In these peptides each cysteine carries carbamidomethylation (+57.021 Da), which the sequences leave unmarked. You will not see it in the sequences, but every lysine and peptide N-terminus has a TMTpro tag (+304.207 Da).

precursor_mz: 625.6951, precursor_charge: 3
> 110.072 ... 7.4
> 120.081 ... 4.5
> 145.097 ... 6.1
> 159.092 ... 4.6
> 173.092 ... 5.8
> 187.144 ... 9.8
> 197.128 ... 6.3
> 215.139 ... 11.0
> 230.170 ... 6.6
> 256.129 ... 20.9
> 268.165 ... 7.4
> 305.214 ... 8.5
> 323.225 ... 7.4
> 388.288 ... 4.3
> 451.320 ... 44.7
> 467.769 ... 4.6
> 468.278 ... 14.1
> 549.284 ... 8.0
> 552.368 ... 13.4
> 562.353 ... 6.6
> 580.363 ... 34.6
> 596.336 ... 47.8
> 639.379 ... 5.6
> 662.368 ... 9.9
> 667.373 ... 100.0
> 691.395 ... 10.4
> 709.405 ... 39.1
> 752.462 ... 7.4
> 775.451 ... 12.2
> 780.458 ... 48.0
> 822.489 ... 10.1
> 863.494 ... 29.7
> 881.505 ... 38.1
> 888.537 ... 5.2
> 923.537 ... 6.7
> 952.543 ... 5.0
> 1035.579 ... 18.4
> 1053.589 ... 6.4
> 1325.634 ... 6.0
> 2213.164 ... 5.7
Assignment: YQAITATLEEK
Probability correct: 99%
Elemental formula: C72[13C]14H141N15[15N]4O26; Precursor error: -0.6 ppm; Share of listed intensity explained: 80%; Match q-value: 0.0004; Protein match: Large ribosomal subunit protein uL13 (RPL13A, A0A9F2QZI8); Protein's organism: Python bivittatus; Order taken from the database: none
Peaks accounted for:
b3+: 667.373
b4+: 780.458
b2+: 596.336
y1+: 451.320
y3+: 709.405
b5+: 881.505
y2+: 580.363
b5-H2O+: 863.494
b7-H2O+: 1035.579
b1+: 468.278
internal IT: 215.139
y3-H2O+: 691.395
y4+: 822.489
internal IT-CO: 187.144
intact tag: 305.214
a4+: 752.462
y5+: 923.537
y2-H2O+: 562.353
b7+: 1053.589
internal IT-H2O: 197.128
internal TA-CO: 145.097
internal TA: 173.092
a3+: 639.379
b6+: 952.543

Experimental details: Sample from Python bivittatus. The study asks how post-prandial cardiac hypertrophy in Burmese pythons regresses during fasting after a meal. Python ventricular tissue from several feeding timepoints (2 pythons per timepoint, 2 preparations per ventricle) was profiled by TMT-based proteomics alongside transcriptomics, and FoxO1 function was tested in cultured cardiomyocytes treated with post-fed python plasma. Sample details: material: heart ventricle tissue; mixed: pooled feeding timepoints (TMT multiplex). Digest: trypsin. The instrument was Q Exactive HF-X. Fragment peaks have been charge-reduced to 1+ wherever their charge could be determined.